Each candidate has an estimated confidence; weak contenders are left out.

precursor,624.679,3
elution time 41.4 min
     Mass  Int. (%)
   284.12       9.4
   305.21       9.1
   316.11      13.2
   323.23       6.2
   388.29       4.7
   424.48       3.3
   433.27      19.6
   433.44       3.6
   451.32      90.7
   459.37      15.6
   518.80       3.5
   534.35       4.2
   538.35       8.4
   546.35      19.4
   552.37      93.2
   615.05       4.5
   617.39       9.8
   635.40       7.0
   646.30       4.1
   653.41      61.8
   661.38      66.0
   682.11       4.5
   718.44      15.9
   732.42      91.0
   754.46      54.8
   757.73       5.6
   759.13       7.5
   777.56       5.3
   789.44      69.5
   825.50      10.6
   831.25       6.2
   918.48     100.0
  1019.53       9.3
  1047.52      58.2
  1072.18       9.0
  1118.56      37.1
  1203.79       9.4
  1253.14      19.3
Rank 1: [TMTpro]-QLDAGEEATTTK[TMTpro] [0.99]
Mods: a TMTpro tag on the N-terminus and a TMTpro tag on K12; Formula: C67[13C]14H136N16[15N]4O29; Calculated mass: 1871.0133 Da; Share of listed intensity explained: 84%; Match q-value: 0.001; From protein: Prolyl 4-hydroxylase subunit alpha-2 (P4HA2, O15460); Observed mass: 1871.015 Da
Fragment ions: 305.21 = whole tag; 316.11 = int GEE; 433.27 = b1; 451.32 = y1; 534.35 = y2-H2O; 546.35 = b2; 552.37 = y2; 635.40 = y3-H2O; 653.41 = y3; 661.38 = b3; 732.42 = b4; 754.46 = y4; 789.44 = b5; 825.50 = y5; 918.48 = b6; 1019.53 = a7; 1047.52 = b7; 1118.56 = b8

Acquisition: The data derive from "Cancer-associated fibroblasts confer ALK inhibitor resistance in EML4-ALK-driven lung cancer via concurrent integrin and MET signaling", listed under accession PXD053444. This one is from Homo sapiens. Recorded for this sample: run type: fraction series; extract: whole proteome (no phospho-enrichment); tmt channels: vehicle (DMSO) or ALK inhibitor (AL1), monoculture or coculture with fibroblasts, 4 replicates each; fraction: 08. Protein cleavage by trypsin. Data were collected on Q Exactive.